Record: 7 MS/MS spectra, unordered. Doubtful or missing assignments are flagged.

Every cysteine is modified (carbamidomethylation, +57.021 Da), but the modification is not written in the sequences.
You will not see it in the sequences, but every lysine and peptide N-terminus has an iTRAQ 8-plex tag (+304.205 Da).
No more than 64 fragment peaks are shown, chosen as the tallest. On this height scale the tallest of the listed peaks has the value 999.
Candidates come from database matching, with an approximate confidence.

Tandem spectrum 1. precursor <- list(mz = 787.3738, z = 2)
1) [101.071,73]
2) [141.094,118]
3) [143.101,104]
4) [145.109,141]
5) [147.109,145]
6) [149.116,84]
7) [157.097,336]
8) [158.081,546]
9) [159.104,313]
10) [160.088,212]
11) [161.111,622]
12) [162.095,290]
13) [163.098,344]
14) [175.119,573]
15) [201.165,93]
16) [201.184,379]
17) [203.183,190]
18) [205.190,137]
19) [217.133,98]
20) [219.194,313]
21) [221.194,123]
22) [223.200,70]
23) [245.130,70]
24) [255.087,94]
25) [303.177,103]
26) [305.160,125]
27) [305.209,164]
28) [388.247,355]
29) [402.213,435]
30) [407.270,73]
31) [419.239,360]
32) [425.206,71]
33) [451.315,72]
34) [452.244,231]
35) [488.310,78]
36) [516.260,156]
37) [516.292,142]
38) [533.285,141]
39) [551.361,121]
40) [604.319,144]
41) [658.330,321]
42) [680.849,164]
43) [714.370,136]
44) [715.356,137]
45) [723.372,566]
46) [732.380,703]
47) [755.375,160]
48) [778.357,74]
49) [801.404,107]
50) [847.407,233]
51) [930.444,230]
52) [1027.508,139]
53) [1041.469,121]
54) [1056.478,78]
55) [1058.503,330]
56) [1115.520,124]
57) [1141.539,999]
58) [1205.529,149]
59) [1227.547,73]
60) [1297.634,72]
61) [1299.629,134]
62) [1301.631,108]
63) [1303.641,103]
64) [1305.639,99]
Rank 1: M[Oxidation]QM[Oxidation]DQANPFR (high, 99%)
Modified residues: oxidation on M1 and oxidation on M3; Elemental formula: C58[13C]7H104N19[15N]O21S2; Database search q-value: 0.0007
Fragment matches: 732.380 y(6) | 175.119 y(1) | 402.213 y(3)-NH3 | 419.239 y(3) | 1058.503 y(9)-CH4SO | 847.407 y(7) | 452.244 b(1) | 930.444 y(8)-CH4SO | 755.375 parent-CH4SO²⁺ | 516.260 y(4)-NH3 | 604.319 y(5) | 533.285 y(4) | 715.356 y(6)-NH3 | 305.160 y(2)-NH3 | 1041.469 b(6) | 778.357 parent-H2O²⁺ | 101.071 imm Q

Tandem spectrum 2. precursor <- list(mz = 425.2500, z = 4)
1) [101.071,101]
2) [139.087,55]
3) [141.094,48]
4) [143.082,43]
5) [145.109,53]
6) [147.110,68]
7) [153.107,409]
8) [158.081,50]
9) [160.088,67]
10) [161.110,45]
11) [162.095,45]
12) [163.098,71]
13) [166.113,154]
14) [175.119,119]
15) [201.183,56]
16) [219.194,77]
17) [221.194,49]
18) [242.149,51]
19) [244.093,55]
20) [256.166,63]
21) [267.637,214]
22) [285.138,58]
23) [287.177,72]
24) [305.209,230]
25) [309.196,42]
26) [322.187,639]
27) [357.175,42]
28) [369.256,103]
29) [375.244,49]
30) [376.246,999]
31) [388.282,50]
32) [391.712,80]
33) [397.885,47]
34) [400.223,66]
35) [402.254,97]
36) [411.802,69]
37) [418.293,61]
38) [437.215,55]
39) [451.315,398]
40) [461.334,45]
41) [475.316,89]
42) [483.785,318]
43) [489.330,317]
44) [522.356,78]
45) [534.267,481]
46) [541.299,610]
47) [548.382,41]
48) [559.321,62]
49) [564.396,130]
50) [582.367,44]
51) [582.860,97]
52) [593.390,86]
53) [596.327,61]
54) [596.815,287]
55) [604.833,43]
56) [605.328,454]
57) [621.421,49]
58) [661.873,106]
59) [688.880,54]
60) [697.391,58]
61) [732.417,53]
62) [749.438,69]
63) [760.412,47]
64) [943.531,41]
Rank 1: ALQDKPDFR (high, 99%)
Modified residues: only the fixed ones; Elemental formula: C62[13C]14H124N20[15N]2O21; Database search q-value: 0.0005
Fragment matches: 376.246 b(1) | 322.187 y(2) | 541.299 y(6)²⁺ | 534.267 y(4) | 605.328 y(7)²⁺ | 483.785 y(5)²⁺ | 489.330 b(2) | 596.815 y(7)-NH3²⁺ | 305.209 cleaved tag | 267.637 y(4)²⁺ | 175.119 y(1) | 661.873 y(8)²⁺ | 101.071 imm Q | 582.860 b(5)²⁺ | 596.327 y(7)-H2O²⁺ | 437.215 y(3) | 244.093 int(QD) | 732.417 b(4) | 242.149 int(LQ) | 760.412 int(DKPD) | 461.334 a(2) | 357.175 int(LQD)

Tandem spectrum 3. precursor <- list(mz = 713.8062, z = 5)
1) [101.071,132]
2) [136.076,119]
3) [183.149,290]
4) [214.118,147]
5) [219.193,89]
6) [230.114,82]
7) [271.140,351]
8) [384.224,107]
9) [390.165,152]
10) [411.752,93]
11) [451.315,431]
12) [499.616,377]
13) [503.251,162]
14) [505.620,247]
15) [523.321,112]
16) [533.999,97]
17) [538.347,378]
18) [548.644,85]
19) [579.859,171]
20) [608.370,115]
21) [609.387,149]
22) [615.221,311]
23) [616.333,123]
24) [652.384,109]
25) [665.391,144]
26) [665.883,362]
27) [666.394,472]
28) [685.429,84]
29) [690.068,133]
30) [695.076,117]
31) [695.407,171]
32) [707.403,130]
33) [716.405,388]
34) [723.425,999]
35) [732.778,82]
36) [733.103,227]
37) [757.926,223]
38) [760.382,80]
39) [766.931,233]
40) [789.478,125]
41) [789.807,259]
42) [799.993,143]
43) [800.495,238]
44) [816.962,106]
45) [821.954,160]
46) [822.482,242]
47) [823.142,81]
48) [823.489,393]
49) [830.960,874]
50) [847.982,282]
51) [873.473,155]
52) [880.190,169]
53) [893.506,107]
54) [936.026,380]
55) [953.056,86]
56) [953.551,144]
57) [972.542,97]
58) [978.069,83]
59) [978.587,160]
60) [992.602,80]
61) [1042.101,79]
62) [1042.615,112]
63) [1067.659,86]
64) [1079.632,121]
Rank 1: DRVISLGIGDTTQPIPEYILSGLVGGASK (high, 99%)
Modified residues: only the fixed ones; Elemental formula: C145[13C]14H266N40[15N]2O49; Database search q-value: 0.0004
Fragment matches: 723.425 y(5) | 830.960 b(13)²⁺ | 451.315 y(1) | 716.405 b(11)²⁺ | 936.026 b(15)²⁺ | 538.347 y(2) | 665.883 b(10)²⁺ | 847.982 y(14)²⁺ | 766.931 b(12)²⁺ | 757.926 b(12)-H2O²⁺ | 579.859 b(8)²⁺ | 503.251 int(IPEY) | 821.954 b(13)-H2O²⁺ | 390.165 int(PEY) | 609.387 y(3) | 214.118 int(VGG) | 953.551 y(16)²⁺ isotope | 101.071 imm Q | 707.403 b(11)-H2O²⁺ | 616.333 int(PEYIL) | 1079.632 y(9) | 136.076 imm Y | 608.370 b(9)²⁺ | 523.321 b(7)²⁺ | 411.752 y(6)²⁺ | 953.056 y(16)²⁺ | 230.114 int(TQ) | 992.602 y(8)

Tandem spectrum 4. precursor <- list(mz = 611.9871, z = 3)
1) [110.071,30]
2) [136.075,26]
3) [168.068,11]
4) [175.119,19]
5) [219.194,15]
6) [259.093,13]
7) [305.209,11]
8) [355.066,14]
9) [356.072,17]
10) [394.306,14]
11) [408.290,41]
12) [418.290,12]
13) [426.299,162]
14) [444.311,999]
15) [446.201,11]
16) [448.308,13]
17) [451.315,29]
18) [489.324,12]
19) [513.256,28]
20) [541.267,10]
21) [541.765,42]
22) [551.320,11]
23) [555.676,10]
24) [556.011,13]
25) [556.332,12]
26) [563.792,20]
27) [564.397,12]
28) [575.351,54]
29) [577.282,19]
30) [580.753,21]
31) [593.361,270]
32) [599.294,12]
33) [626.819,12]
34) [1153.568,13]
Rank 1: M[Oxidation]GALGM[Oxidation]AGGAVVGFLF (low, 60%) or another sequence or form (low, 40%)
Fragment matches: 1153.568 b(10)

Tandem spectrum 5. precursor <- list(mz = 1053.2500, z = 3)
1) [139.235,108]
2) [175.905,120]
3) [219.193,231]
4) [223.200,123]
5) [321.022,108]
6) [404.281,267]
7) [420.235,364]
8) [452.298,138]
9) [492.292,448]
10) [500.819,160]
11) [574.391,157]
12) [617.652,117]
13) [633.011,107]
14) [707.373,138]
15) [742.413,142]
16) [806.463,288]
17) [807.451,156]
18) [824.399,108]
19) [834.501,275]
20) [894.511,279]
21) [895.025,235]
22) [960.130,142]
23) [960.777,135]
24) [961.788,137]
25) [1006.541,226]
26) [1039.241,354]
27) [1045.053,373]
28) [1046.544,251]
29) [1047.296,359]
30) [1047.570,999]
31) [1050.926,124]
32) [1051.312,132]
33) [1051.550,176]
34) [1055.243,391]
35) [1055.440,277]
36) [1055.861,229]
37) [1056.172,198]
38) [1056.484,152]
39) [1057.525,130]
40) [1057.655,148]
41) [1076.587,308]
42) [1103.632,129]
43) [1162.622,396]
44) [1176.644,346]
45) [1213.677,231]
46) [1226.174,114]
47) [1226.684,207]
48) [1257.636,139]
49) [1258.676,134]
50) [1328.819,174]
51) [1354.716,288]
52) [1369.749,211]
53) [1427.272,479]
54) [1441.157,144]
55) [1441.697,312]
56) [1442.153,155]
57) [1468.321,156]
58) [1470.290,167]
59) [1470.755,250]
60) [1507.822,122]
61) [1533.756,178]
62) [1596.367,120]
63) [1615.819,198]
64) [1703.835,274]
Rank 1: DSSLVFVPAGAIVNLINHGDTPNAK (fairly high, 90%)
Modified residues: only the fixed ones; Elemental formula: C127[13C]14H229N37[15N]2O42; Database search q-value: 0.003
Fragment matches: 1047.570 parent-NH3³⁺ | 1162.622 b(20)²⁺ | 1045.053 y(18)-NH3²⁺ | 420.235 b(1) | 1176.644 y(20)²⁺ | 1076.587 b(18)²⁺ | 834.501 y(5) | 1006.541 y(7) | 1369.749 y(24)²⁺ | 1226.684 y(21)²⁺ isotope | 742.413 y(11)²⁺ | 1257.636 y(9) | 707.373 b(4) | 1226.174 y(21)²⁺

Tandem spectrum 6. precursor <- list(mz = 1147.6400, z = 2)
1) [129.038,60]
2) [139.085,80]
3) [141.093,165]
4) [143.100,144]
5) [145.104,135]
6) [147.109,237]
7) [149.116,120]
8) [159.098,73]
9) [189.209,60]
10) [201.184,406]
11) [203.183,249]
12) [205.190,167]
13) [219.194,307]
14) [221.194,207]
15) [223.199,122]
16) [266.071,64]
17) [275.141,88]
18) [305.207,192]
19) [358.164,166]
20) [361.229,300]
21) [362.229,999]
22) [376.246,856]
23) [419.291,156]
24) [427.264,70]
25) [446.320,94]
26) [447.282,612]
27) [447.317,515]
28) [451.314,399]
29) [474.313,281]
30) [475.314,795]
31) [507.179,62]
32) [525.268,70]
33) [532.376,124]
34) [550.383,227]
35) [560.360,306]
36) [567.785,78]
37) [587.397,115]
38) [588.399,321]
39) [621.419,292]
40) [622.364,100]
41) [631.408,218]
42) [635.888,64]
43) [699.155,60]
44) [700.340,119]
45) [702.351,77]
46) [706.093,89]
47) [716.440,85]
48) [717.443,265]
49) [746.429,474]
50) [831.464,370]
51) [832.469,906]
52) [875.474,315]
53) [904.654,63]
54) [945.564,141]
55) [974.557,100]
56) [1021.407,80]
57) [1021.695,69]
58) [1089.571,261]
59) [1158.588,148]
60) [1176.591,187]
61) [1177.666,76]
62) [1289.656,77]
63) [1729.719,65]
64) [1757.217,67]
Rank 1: AALADEVDSIGNNVAVK (high, 99%)
Modified residues: only the fixed ones; Elemental formula: C85[13C]14H168N26[15N]2O33; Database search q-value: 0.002
Fragment matches: 376.246 b(1) | 447.282 b(2) | 746.429 b(5) | 451.314 y(1) | 875.474 b(6) | 560.360 b(3) | 621.419 y(3) | 1089.571 b(8) | 550.383 y(2) | 631.408 b(4) | 1176.591 b(9) | 419.291 a(2) | 1158.588 b(9)-H2O | 532.376 a(3) | 974.557 b(7) | 1289.656 b(10)

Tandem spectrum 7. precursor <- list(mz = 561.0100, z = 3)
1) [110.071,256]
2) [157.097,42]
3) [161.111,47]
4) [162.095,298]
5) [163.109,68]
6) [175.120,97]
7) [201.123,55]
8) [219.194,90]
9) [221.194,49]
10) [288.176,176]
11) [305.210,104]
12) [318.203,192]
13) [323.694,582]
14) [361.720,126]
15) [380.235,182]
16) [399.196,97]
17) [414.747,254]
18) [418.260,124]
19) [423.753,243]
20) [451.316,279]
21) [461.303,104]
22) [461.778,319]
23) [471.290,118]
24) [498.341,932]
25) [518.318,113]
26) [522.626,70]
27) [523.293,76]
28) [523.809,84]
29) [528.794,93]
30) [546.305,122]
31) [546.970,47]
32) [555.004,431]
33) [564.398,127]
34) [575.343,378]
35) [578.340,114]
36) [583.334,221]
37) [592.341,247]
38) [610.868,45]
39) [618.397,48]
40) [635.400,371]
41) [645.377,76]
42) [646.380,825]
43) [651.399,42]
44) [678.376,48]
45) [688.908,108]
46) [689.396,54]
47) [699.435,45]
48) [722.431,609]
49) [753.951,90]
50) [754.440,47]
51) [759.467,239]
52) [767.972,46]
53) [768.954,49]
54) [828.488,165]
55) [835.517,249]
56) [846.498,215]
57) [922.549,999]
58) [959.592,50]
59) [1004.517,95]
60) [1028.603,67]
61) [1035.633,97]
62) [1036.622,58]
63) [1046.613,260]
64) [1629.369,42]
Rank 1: GVNAISLSHPLLR (high, 99%)
Modified residues: only the fixed ones; Elemental formula: C68[13C]7H129N22[15N]O20; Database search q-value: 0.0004
Fragment matches: 922.549 y(8) | 498.341 y(4) | 646.380 b(4) | 722.431 y(6) | 555.004 parent-H2O³⁺ | 575.343 b(3) | 635.400 y(5) | 461.778 y(8)²⁺ | 1046.613 b(8) | 110.071 imm H | 835.517 y(7) | 592.341 b(9)²⁺ | 759.467 b(5) | 583.334 b(9)-H2O²⁺ | 846.498 b(6) | 318.203 y(5)²⁺ | 828.488 b(6)-H2O | 361.720 y(6)²⁺ | 418.260 y(7)²⁺ | 518.318 y(9)²⁺ | 461.303 b(2) | 175.120 y(1) | 1035.633 y(9) | 753.951 b(12)²⁺ | 1028.603 b(8)-H2O | 201.123 int(IS) | 959.592 b(7)

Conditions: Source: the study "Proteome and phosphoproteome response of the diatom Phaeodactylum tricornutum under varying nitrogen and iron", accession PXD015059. Material from Phaeodactylum tricornutum was analysed. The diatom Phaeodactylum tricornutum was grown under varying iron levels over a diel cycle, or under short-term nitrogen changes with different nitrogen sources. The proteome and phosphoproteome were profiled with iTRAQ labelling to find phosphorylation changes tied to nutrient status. The digestion used trypsin. Mass spectrometer: LTQ Orbitrap Velos.